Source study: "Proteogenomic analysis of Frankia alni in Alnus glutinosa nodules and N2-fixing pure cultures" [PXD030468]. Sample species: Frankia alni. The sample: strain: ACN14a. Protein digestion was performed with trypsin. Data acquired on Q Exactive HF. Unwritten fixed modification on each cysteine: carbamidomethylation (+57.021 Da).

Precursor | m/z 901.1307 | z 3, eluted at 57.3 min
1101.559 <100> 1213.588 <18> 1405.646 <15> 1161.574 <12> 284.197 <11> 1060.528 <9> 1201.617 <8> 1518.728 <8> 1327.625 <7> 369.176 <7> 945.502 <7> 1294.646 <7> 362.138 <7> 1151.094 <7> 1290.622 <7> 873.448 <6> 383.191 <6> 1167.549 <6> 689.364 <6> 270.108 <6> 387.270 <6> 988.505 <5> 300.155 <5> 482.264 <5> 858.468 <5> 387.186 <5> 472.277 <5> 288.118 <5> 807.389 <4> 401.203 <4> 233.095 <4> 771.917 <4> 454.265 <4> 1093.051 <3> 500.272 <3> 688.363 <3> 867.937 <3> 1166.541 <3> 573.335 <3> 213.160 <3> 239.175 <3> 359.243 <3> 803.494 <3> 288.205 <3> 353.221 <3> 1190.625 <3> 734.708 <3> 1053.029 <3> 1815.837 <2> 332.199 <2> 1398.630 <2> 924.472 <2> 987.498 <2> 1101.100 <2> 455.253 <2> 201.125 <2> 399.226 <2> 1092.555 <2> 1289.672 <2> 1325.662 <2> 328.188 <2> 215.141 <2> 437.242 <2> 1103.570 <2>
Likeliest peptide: IGETVPEQLEIDRSGEFEAVDVLR
Posterior probability: 0.90
PTMs: none
Molecular formula: C117H189N31O42
Precursor error: +3.6 ppm
Intensity explained: 54%
Backbone bonds with an ion: 11 of 23
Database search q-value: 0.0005
Source protein: Bacterioferritin (bfrA, Q70Z03)
Protein's organism: Frankia alni
Neutral mass: 2700.370 Da
Assignments: int TV at 201.125; int VL at 213.160; int GET-H2O at 270.108; int GET at 288.118; y2 at 288.205; b3 at 300.155; y6-NH3 2+ at 328.188; b4-H2O at 383.191; int GETV at 387.186; y3 at 387.270; b4 at 401.203; a5 at 472.277; b5-H2O at 482.264; b5 at 500.272; y12 2+ at 689.364; y15 2+ at 867.937; y16 2+ at 924.472; y17 2+ at 988.505; y18 2+ at 1053.029; y9-NH3 at 1060.528; y19-H2O 2+ at 1092.555; y19-NH3 2+ at 1093.051; y19 2+ at 1101.559; y20 2+ at 1151.094; y21 2+ at 1201.617; y23 2+ at 1294.646